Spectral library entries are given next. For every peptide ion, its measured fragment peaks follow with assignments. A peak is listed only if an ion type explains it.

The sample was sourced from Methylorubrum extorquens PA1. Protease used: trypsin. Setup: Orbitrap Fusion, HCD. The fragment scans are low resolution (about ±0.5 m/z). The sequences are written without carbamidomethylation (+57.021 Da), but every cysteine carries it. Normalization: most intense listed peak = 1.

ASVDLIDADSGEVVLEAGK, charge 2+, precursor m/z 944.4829
[204.17]=0.33 y2
[373.28]=1.00 b4
[900.61]=0.43 b9
[901.67]=0.78 y9
[935.48]=0.56 parent-H2O^2+
[1103.77]=0.50 y11
[1173.80]=0.37 b12
[1289.72]=0.86 y13
[1290.81]=0.43 y13 13C
[1402.91]=0.53 y14
[1515.80]=0.38 y15
How sure: confident, 99%

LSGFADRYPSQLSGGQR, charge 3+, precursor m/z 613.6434
[120.18]=0.08 Imm-F
[136.18]=0.03 Imm-Y
[173.18]=0.12 a2
[201.21]=0.14 b2
[240.11]=0.12 b3-H2O
[417.25]=0.07 y4
[465.37]=0.05 y9^2+
[504.16]=0.19 b9^2+ or y5
[617.43]=0.12 y6
[618.52]=0.04 y6 13C
[624.83]=0.12 y11^2+
[682.37]=0.14 y12^2+
[718.02]=0.51 y13^2+
[745.51]=0.07 y7
[791.63]=0.18 y14^2+
[820.14]=1.00 y15^2+
[832.50]=0.05 y8
[854.72]=0.08 y16-H2O^2+
[863.58]=0.71 y16^2+
[910.64]=0.03 b8
[1222.69]=0.04 b11
How sure: confident, 99%

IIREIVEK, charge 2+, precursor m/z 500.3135
[129.19]=1.00 y1-H2O
[147.13]=0.82 y1
[199.22]=0.81 a2
[227.22]=0.43 b2
[258.17]=0.69 y2-H2O
[276.21]=0.30 y2
[375.16]=0.22 y3
[387.26]=0.39 y6^2+
[491.42]=0.46 parent-H2O^2+
[512.44]=0.36 b4
[625.51]=0.54 b5
[724.54]=0.66 b6
[725.53]=0.27 b6 13C
[773.47]=0.71 y6
[774.51]=0.35 y6 13C
How sure: confident, 99%

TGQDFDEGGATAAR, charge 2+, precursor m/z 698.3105
[120.32]=0.12 Imm-F
[159.15]=0.28 b2
[175.06]=0.11 y1
[246.08]=0.14 y2
[287.09]=0.27 b3
[317.11]=0.17 y3
[384.23]=0.16 b4-H2O
[402.11]=0.26 b4
[403.16]=0.08 b4 13C
[418.31]=0.15 y4
[489.28]=0.18 y5
[497.74]=0.08 y10^2+
[546.26]=0.38 y6
[547.19]=0.09 y6 13C
[603.33]=0.93 y7
[604.29]=0.17 y7 13C
[646.43]=0.09 b6-H2O
[664.35]=0.08 b6
[689.35]=0.21 parent-H2O^2+
[714.31]=0.14 y8-H2O
[732.46]=0.87 y8
[733.44]=0.23 y8 13C
[847.45]=1.00 y9
[848.41]=0.20 y9 13C
[994.55]=0.54 y10
[995.49]=0.15 y10 13C
[1109.55]=0.53 y11
[1110.58]=0.19 y11 13C
How sure: confident, 99%

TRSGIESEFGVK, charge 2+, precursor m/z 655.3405
[120.13]=0.23 Imm-F
[129.16]=0.55 y1-H2O
[147.14]=0.49 y1
[246.12]=0.29 y2
[303.24]=0.21 y3
[366.38]=0.21 b7^2+
[374.23]=0.20 a4
[450.24]=0.43 y4
[532.99]=0.19 b10^2+
[644.42]=0.32 b6
[646.55]=1.00 parent-H2O^2+
[860.46]=0.49 b8
[1064.57]=0.53 b10
[1065.63]=0.20 b10 13C
[1163.67]=0.38 b11
[1164.69]=0.24 b11 13C
How sure: probable, 95%